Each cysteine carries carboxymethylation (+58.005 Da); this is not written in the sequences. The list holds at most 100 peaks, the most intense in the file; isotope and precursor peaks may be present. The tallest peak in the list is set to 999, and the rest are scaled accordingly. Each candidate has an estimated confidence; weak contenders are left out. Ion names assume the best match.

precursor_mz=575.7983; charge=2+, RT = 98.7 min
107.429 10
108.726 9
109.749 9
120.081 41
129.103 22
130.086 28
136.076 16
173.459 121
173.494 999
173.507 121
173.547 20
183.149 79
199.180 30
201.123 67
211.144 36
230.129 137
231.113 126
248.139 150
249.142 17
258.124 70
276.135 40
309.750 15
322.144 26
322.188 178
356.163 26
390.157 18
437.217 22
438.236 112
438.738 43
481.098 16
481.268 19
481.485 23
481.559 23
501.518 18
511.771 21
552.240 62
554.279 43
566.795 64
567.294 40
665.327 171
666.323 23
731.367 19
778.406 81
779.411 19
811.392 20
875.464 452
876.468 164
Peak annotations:
- 322.188: y2 +FR
- 437.217: y3 +D
- 552.240: y4 +D
- 665.327: y5 +L
- 778.406: y6 +I
- 875.464: y7 +P
- 438.236: y7++
- 511.771: y8++ +F
- 276.135: b2 +QF
- 258.124: b2-H2O
- 356.163: b3-NH3
- 248.139: a2
- 566.795: precursor-H2O++
- 183.149: int PI-CO
- 211.144: int PI
- 120.081: immonium F
- 249.142: a2 iso1
- 438.738: y7++ iso1
- 567.294: precursor-H2O++ iso1
- 779.411: y6 iso1
- 876.468: y7 iso1
Putative peptide: QFPILDDFR
Probability correct: 99%
Modifications: none
Monoisotopic mass: 1149.5819 Da
Bond coverage: 7 of 8

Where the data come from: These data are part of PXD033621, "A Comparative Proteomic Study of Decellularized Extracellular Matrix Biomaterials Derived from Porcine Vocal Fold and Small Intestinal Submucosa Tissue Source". Biological source: Sus scrofa. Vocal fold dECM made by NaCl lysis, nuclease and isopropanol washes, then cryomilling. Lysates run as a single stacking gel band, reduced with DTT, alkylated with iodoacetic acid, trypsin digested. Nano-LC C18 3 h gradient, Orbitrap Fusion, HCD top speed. The sample: material: small intestinal submucosa; treatment: decellularized (commercial). Proteolytic enzyme: trypsin. The experiment used Orbitrap Fusion as its mass spectrometer.